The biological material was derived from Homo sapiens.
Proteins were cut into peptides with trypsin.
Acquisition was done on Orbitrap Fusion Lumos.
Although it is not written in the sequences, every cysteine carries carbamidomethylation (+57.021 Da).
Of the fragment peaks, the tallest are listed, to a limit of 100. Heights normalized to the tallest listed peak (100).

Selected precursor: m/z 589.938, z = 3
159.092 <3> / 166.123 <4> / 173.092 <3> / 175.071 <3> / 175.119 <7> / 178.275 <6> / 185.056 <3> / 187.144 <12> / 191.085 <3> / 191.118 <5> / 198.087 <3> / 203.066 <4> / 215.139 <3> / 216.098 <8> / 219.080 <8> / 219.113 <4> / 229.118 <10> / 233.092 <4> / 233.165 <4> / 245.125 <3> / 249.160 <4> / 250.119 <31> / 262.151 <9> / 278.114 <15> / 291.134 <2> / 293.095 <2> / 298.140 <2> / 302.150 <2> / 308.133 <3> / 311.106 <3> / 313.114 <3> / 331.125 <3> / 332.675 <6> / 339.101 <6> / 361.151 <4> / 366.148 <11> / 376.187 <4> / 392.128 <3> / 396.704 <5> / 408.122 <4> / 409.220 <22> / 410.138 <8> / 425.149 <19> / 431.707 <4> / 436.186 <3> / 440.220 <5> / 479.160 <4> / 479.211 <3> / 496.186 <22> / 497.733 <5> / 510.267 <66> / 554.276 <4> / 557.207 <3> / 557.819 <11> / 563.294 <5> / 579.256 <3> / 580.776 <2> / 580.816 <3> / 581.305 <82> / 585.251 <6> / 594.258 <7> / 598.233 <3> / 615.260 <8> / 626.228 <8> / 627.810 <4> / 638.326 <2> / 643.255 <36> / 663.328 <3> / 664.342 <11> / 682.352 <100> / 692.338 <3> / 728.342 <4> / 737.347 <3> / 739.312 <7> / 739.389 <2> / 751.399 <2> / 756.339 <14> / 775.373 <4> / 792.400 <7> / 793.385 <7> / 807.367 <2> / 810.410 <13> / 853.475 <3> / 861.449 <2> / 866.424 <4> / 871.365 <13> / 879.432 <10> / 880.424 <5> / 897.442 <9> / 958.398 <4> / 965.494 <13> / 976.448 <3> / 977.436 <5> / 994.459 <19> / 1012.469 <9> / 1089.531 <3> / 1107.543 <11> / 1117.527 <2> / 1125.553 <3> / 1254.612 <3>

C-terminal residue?
Arginine (R).

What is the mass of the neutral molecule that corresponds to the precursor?
Evaluating 3 × (m/z − 1.00728) gives 1766.792 Da.

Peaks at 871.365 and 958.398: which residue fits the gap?
The gap is 87.033, which matches serine (S), residue mass 87.032.

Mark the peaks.
175.119 = y1, 262.151 = y2, 409.220 = y3, 510.267 = y4, 581.305 = y5, 682.352 = y6, 810.410 = y7, 897.442 = y8, 1012.469 = y9, 1125.553 = y10, 278.114 = b2, 425.149 = b3, 496.186 = b4, 643.255 = b5, 756.339 = b6, 871.365 = b7, 958.398 = b8, 245.125 = y2-NH3, 563.294 = y5-H2O, 664.342 = y6-H2O, 332.675 = y6-H2O++, 792.400 = y7-H2O, 793.385 = y7-NH3, 396.704 = y7-H2O++, 879.432 = y8-H2O, 880.424 = y8-NH3, 440.220 = y8-H2O++, 994.459 = y9-H2O, 497.733 = y9-H2O++, 1107.543 = y10-H2O, 554.276 = y10-H2O++, 1254.612 = y11-H2O, 627.810 = y11-H2O++, 663.328 = y12-H2O++, 361.151 = b3-CH4SO, 408.122 = b3-NH3, 479.160 = b4-NH3, 579.256 = b5-CH4SO, 626.228 = b5-NH3, 692.338 = b6-CH4SO, 739.312 = b6-NH3, 807.367 = b7-CH4SO, 250.119 = a2, 615.260 = a5, 728.342 = a6, 173.092 = TA internal, 175.071 = DS-CO internal, 185.056 = DS-H2O internal, 191.085 = M(ox)A-CO internal, 191.118 = AF-CO internal, 198.087 = SQ-H2O internal, 203.066 = DS internal, 216.098 = SQ internal, 219.080 = M(ox)A internal, 219.113 = AF internal, 229.118 = LD internal, 311.106 = YM(ox) internal, 313.114 = DSQ-H2O internal, 331.125 = DSQ internal, 366.148 = M(ox)AF internal, 376.187 = FLD internal

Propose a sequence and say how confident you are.
NYM(ox)AFLDSQTATFSR
Conf.: 0.99